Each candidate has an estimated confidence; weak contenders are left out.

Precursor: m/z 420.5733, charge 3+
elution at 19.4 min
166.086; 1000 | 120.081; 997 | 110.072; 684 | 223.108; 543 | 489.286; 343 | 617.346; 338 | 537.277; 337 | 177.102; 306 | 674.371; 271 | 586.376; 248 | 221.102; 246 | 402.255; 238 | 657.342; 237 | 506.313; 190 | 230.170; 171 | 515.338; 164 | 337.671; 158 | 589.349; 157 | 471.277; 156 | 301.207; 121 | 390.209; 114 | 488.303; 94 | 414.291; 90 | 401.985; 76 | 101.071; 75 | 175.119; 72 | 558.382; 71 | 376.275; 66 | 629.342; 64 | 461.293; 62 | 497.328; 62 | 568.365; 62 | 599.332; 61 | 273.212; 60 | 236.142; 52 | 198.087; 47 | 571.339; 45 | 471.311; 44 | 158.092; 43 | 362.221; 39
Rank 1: (tmt)-LATAHFNTR (confidence 0.98)
Modified residues: a TMT 6/10/11-plex tag on the N-terminus
Monoisotopic mass: 1258.6985 Da
Error: -0.3 ppm
Matched intensity: 40%
Backbone bonds with an ion: 6 of 8
Protein's organism: Oceanidesulfovibrio marinus
Precursor neutral mass: 1258.698 Da
Stretches of unproven order: L1-A2, N7-T8
Identified fragments:
  120.081 Imm-F
  110.072 Imm-H
  537.277 y4
  586.376 b4
  230.170 tag ion
  515.338 b3
  337.671 y5 2+
  390.209 y3
  414.291 b2
  175.119 y1
  558.382 a4
  497.328 b3-H2O
  568.365 b4-H2O
  158.092 y1-NH3
  362.221 b5 2+

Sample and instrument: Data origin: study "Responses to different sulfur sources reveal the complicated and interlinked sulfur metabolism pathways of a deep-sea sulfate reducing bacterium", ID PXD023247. The sample derives from Oceanidesulfovibrio marinus. Sample conditions: run type: fraction series; strain: CS1; material: cells. Proteolysis: trypsin. Mass spectrometer Q Exactive Plus, fragmentation HCD.